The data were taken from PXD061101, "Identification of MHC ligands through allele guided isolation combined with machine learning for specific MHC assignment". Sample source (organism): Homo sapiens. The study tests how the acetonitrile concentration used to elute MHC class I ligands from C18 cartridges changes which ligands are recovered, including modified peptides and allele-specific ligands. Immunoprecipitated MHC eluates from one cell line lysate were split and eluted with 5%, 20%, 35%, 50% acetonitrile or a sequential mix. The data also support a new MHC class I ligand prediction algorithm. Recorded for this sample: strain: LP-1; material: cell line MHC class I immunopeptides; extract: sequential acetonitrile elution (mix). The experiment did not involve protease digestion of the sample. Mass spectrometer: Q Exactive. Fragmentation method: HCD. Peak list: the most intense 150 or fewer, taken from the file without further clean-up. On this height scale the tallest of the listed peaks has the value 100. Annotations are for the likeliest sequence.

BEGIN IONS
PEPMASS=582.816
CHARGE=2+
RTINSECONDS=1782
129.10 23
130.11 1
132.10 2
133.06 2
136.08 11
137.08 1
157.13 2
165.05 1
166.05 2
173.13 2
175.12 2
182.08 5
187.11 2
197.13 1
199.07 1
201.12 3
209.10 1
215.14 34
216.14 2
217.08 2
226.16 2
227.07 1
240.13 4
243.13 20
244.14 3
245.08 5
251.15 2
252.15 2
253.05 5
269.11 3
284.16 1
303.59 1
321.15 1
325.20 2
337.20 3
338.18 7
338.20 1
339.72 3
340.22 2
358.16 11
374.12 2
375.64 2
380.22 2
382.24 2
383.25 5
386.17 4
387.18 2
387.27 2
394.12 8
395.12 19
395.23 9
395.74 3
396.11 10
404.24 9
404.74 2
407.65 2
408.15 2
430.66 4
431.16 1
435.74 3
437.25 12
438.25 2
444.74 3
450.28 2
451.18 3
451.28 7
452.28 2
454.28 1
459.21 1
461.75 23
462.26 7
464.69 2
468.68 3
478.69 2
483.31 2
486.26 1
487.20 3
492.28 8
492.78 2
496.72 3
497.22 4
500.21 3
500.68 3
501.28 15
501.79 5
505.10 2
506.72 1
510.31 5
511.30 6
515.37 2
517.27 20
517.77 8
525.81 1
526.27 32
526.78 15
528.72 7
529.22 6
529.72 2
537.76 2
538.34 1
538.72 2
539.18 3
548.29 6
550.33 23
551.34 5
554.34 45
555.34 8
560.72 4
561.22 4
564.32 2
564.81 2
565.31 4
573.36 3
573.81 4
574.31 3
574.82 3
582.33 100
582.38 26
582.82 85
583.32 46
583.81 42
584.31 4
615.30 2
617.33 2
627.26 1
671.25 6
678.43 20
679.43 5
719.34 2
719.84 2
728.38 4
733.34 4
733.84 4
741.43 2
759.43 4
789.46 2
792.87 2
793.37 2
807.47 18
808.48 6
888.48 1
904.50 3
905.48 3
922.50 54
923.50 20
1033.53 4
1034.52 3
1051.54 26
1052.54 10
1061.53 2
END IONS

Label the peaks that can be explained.
182.08	y1 +Y
338.18	y2 +R
437.25	y3 +V
550.33	y4 +L
678.43	y5 +K
339.72	y5(2+)
807.47	y6 +E
404.24	y6(2+)
922.50	y7 +D
461.75	y7(2+)
1051.54	y8 +E
526.27	y8(2+)
243.13	b2 +IE
358.16	b3 +D
487.20	b4 +E
615.30	b5 +K
728.38	b6 +L
492.28	b8(2+) +VR
321.15	y2-NH3
789.46	y6-H2O
395.23	y6-H2O(2+)
904.50	y7-H2O
905.48	y7-NH3
1033.53	y8-H2O
517.27	y8-H2O(2+)
215.14	a2
459.21	a4
573.81	parent-H2O(2+)
582.82	parent(2+)
217.08	internal ED-CO
227.07	internal ED-H2O
245.08	internal ED
374.12	internal EDE
486.26	internal DEKL
136.08	immonium Y
137.08	immonium Y iso1
216.14	a2 iso1
244.14	b2 iso1
340.22	y5(2+) iso1
395.74	y6-H2O(2+) iso1
404.74	y6(2+) iso1
438.25	y3 iso1
462.26	y7(2+) iso1
492.78	b8(2+) iso1
517.77	y8-H2O(2+) iso1
526.78	y8(2+) iso1
551.34	y4 iso1
574.31	parent-H2O(2+) iso1
583.32	parent(2+) iso1
679.43	y5 iso1
808.48	y6 iso1
923.50	y7 iso1
1052.54	y8 iso1

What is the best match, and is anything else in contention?
IEDEKLVRY
ID confidence: very high